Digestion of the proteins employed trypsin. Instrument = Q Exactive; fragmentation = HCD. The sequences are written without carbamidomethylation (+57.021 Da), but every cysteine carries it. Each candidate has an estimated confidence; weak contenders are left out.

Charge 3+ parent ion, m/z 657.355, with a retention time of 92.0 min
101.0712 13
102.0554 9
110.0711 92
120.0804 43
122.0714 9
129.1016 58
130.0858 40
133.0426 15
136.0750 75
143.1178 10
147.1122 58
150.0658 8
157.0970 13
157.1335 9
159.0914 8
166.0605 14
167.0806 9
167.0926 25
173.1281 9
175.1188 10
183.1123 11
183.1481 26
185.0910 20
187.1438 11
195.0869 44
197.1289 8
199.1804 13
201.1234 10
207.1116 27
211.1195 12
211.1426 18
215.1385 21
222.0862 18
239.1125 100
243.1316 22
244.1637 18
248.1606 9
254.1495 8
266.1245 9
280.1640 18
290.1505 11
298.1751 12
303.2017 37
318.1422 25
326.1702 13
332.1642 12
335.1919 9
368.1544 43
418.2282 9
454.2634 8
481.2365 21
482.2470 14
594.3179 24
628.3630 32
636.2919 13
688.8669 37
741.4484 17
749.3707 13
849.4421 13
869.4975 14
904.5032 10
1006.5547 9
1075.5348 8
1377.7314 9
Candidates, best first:
1. THELIPLCHQLPLDGVK (prob. 99%)
Modifications: only the fixed ones
Molecular formula: C88H144N24O25S
Calculated monoisotopic mass: 1969.0455 Da
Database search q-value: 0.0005
Observed mass: 1969.043 Da
Marked peaks: 147.11 (y1); 303.20 (y3); 418.23 (y4); 628.36 (y6); 741.45 (y7); 869.50 (y8); 1006.55 (y9); 688.87 (y12++); 239.11 (b2); 368.15 (b3); 481.24 (b4); 594.32 (b5); 129.10 (y1-H2O); 130.09 (y1-NH3); 211.12 (a2); 326.17 (internal PLD); 636.29 (internal PLCHQ); 749.37 (internal PLCHQL); 101.07 (imm Q); 102.06 (imm E); 110.07 (imm H); 133.04 (imm C(cam))